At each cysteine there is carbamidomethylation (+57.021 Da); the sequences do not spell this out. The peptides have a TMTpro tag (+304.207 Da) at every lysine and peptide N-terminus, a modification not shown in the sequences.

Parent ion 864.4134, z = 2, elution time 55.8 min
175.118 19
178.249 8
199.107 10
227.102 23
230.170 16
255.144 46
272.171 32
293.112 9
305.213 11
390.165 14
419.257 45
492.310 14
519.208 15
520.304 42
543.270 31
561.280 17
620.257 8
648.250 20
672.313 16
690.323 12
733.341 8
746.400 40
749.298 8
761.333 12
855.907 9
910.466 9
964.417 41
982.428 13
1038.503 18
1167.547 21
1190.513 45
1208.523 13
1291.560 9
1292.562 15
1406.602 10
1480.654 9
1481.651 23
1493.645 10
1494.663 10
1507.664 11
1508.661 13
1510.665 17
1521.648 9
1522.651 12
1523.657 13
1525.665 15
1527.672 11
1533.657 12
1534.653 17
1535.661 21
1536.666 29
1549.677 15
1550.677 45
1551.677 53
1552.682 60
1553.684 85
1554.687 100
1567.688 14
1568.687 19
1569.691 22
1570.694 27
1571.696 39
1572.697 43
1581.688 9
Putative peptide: unknown
Observed mass: 1726.812 Da

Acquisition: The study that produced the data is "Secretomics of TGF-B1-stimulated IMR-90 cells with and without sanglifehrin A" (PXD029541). Sample: Homo sapiens. The sample: strain: IMR-90; material: lung fibroblast culture supernatant (secretome); method: TMT multiplexed, Orbitrap Fusion Lumos; extract: tryptic peptides. Digest: trypsin.